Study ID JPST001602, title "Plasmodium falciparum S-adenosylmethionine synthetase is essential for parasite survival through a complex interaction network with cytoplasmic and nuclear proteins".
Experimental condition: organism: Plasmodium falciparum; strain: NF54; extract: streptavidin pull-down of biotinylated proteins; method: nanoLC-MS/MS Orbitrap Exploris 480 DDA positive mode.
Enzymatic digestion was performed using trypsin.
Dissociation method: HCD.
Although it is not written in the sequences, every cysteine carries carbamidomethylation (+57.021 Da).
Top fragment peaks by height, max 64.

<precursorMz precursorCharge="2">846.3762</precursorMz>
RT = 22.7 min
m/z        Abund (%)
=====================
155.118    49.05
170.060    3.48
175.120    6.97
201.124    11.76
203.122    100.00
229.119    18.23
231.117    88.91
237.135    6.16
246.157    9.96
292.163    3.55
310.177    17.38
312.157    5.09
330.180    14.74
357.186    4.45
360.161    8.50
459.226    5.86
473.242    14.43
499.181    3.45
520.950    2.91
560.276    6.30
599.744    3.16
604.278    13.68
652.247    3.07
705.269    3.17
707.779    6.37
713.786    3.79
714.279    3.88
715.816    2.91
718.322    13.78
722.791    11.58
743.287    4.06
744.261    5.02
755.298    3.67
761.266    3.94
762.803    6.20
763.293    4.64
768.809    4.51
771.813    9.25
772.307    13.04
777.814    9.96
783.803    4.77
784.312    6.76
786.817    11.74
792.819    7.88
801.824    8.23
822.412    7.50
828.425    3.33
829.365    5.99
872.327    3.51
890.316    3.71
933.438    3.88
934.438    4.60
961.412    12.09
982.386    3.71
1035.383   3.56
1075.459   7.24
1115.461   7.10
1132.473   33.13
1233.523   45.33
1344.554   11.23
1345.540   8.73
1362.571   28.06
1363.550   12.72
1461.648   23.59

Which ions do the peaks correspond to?
310.18 [y2] | 473.24 [y3] | 604.28 [y4] | 718.32 [y5] | 961.41 [y7] | 1075.46 [y8] | 1132.47 [y9] | 1233.52 [y10] | 1362.57 [y11] | 1461.65 [y12] | 231.12 [b2] | 330.18 [b3] | 459.23 [b4] | 560.28 [b5] | 829.37 [y6-NH3] | 1115.46 [y9-NH3] | 1344.55 [y11-H2O] | 1345.54 [y11-NH3] | 203.12 [a2] | 201.12 [internal VE-CO] | 229.12 [internal VE] | 360.16 [internal MVE]

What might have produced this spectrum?
VMVETGNDQNMYYK, 0.99

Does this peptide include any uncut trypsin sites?
The peptide contains none.

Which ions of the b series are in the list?
b2, b3, b4 and b5.

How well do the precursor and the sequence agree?
From the calculated m/z, 846.3738, an error of +2.8 ppm follows.

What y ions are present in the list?
y2, y3, y4, y5, y7, y8, y9, y10, y11 and y12.